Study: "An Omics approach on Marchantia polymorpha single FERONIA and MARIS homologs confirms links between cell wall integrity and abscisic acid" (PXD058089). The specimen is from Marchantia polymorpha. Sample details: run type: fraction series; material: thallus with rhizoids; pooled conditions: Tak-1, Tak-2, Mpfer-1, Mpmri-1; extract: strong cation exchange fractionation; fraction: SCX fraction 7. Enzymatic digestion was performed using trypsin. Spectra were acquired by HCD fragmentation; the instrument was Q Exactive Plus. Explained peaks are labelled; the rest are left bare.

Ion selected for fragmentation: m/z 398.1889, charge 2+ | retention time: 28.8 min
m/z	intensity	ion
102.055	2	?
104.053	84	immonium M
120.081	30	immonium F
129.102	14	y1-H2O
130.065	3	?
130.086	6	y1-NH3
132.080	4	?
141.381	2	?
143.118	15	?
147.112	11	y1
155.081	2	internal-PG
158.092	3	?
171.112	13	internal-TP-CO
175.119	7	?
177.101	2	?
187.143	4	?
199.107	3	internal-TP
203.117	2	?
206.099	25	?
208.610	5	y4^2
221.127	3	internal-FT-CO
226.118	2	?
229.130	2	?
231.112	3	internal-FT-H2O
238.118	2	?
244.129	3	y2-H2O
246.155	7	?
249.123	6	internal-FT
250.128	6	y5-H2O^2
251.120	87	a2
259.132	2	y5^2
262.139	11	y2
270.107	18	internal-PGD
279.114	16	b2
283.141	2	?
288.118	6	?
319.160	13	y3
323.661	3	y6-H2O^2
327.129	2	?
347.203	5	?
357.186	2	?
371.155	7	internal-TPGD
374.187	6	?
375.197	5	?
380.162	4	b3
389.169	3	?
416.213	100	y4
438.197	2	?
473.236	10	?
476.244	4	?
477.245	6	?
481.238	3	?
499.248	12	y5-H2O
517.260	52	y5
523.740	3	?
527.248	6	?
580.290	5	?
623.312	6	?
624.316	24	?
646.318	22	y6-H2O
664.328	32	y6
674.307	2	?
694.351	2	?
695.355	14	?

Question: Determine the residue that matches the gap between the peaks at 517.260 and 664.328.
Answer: Observed 147.068, residue mass 147.068, matched to phenylalanine (F).

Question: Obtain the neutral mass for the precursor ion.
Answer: The expression (m/z − 1.00728) × 2 evaluates to 794.363 Da.

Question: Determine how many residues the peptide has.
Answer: 7 residues.

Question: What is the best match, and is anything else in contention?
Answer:
* MFTPGDK (99%)

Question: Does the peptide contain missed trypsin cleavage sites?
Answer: None.

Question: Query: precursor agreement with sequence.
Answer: The theoretical m/z is 398.1889, which gives an error of 0.0 ppm.